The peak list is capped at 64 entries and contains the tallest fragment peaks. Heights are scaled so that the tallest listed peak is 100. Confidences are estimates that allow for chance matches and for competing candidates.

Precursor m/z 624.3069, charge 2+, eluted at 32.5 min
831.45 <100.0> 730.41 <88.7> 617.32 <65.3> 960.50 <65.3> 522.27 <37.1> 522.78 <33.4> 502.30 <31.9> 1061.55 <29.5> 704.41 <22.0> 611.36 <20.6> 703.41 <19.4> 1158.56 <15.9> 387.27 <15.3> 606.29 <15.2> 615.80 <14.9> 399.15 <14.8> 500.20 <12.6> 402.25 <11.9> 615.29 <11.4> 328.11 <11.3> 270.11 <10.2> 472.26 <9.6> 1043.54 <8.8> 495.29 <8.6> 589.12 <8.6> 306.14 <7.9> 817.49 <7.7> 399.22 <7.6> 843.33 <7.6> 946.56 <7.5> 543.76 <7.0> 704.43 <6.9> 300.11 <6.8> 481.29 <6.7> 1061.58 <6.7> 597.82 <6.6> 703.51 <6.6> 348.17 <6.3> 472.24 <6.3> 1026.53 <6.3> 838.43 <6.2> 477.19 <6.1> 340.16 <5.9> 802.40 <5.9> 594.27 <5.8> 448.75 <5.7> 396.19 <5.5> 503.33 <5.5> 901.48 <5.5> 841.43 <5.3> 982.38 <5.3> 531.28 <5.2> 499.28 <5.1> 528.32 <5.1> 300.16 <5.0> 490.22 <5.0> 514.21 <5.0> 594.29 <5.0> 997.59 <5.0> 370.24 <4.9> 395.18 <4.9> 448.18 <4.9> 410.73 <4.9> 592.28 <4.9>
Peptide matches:
  ADTETLDDLVR (secure, 99%)
Chemical formula: C51H86N14O22
Theoretical neutral mass: 1246.6041 Da
Share of listed intensity explained: 60%
Cleavages seen: 7 of 10
Protein: Phytoene/squalene synthase family protein (CCNA_02066, A0A0H3CB12)
Residues: 2-12
Organism: Caulobacter vibrioides
Observed mass: 1246.599 Da
Residues the ladder does not order: A1-D2, L9-R11
What each peak is: 831.45 y7 | 730.41 y6 | 617.32 y5 | 960.50 y8 | 522.27 y9-18^2+ | 502.30 y4 | 1061.55 y9 | 1158.56 y10-18 | 387.27 y3 | 615.80 precursor-17^2+ | 399.15 b4-18 | 500.20 b5-18 | 615.29 precursor-18^2+ | 270.11 b3-18 | 1043.54 y9-18 | 843.33 b8-18 | 472.24 y8-17^2+ | 531.28 y9^2+ | 300.16 y5-18^2+ | 370.24 y3-17

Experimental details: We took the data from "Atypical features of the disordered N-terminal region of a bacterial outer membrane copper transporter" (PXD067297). Organism: Caulobacter vibrioides NA1000. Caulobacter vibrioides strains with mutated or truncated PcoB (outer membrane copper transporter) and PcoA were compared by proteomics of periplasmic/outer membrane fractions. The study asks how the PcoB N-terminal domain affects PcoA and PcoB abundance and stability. Recorded for this sample: strain: NA1000; medium: PYE. Cleavage enzyme: trypsin. The mass spectrometer was timsTOF Pro.